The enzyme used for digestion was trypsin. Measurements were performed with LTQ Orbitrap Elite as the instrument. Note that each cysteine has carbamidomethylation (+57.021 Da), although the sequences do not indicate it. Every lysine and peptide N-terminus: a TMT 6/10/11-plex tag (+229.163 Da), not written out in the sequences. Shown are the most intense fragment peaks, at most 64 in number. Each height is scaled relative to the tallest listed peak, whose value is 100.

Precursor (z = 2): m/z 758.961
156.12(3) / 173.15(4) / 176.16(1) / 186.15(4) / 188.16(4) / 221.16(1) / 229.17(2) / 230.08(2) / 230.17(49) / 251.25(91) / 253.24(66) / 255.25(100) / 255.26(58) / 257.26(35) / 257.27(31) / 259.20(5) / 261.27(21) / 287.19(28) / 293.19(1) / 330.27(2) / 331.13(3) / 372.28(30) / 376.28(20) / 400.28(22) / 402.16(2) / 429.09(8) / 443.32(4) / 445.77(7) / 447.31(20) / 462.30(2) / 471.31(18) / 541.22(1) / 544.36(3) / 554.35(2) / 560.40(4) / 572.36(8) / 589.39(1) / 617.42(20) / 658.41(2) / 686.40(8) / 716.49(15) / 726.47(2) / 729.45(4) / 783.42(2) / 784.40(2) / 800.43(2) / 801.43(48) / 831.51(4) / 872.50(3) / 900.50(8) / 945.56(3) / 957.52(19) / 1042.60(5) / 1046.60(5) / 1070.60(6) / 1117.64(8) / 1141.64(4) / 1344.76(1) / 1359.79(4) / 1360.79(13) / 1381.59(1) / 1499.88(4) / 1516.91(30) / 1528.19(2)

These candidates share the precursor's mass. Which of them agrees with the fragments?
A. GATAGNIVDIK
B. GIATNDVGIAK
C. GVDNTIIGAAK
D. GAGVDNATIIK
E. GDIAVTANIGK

B

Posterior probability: 99%
Peak assignments:
230.17 whole tag
259.20 a1
287.19 b1
331.13 internal-TND
372.28 a2
376.28 y1
400.28 b2
402.16 internal-ATND
443.32 a3
447.31 y2
471.31 b3
544.36 a4
554.35 b4-H2O
560.40 y3
572.36 b4
617.42 y4
658.41 a5
686.40 b5
716.49 y5
783.42 b6-H2O
784.40 b6-NH3
801.43 b6
831.51 y6
872.50 a7
900.50 b7
945.56 y7
957.52 b8
1042.60 a9
1046.60 y8
1070.60 b9
1117.64 y9
1141.64 b10
1516.91 parent